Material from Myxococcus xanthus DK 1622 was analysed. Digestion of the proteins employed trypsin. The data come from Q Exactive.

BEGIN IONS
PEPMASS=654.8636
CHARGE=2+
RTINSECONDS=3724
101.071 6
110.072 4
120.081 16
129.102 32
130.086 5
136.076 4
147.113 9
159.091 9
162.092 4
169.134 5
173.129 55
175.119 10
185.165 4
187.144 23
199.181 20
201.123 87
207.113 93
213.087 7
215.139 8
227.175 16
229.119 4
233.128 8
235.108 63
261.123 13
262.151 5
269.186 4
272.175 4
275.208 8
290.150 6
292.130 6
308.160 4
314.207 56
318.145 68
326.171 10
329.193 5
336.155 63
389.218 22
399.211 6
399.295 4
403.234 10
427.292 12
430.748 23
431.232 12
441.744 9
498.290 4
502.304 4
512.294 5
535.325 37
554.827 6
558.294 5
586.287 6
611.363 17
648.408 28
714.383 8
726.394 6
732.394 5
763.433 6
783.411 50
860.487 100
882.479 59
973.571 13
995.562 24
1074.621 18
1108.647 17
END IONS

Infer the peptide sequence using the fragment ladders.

Converting the precursor at m/z 654.8636 (2+) to neutral mass gives 1307.713 Da.

With water plus a proton (19.018) as the starting point, the y ladder from the C-terminus reads:
y1 147.113: +128.095 = K
y2 275.208: +128.095 = K
y4 535.325: +260.117 = a gap that may be L/I + M(+15.99), or P + Y (this step gives no order)
y5 648.408: +113.083 = L/I
y6 763.433: +115.025 = D
y7 860.487: +97.054 = P
y8 973.571: +113.084 = L/I
y9 1074.621: +101.050 = T
What remains between the final y ion and the whole peptide (MH+)? 234.10 = a gap that may be A + Y, or F + S, or H + P (this step gives no order)

Take a proton (1.007) as the start and read the b series from the N-terminus:
b2 235.108: +234.101 = a gap that may be A + Y, or F + S, or H + P (this step gives no order)
b3 336.155: +101.047 = T

Partial sequence: <gap 234.101>TLPDL<gap 260.117>KK. Each L may be isoleucine.

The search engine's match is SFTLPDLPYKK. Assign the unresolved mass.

234.101 = SF (calculated 234.100)
260.117 = PY (calculated 260.116)
Whole peptide: calculated 1307.713 Da, measured 1307.713.

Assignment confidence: very high, 99%
Fragment annotation: immonium F = 120.081 | y1-H2O = 129.102 | y1-NH3 = 130.086 | immonium Y = 136.076 | y1 = 147.113 | int(TL-CO) = 187.144 | a2 = 207.113 | int(PD) = 213.087 | int(TL) = 215.139 | int(DL) = 229.119 | int(PY-CO) = 233.128 | b2 = 235.108 | int(PY) = 261.123 | y2 = 275.208 | a3 = 308.160 | b3-H2O = 318.145 | int(LPD) = 326.171 | b3 = 336.155 | int(PYK) = 389.218 | y7(2+) = 430.748 | b4-H2O = 431.232 | int(LPYK) = 502.304 | y4 = 535.325 | int(PDLPY) = 586.287 | y5 = 648.408 | int(PDLPYK) = 714.383 | y6 = 763.433 | y7 = 860.487 | y8 = 973.571 | y9 = 1074.621
Apparently also in the isolation window: TVLIVGDVLHSR/2 at m/z 654.89, with y1 = 175.119 | b2 = 201.123 | y2 = 262.151 | b3 = 314.207 | y3 = 399.211 | b4 = 427.292 | y4 = 512.294 | y5 = 611.363 | y6 = 726.394 | y7 = 783.411 | y8 = 882.479 | y9 = 995.562 | y10 = 1108.647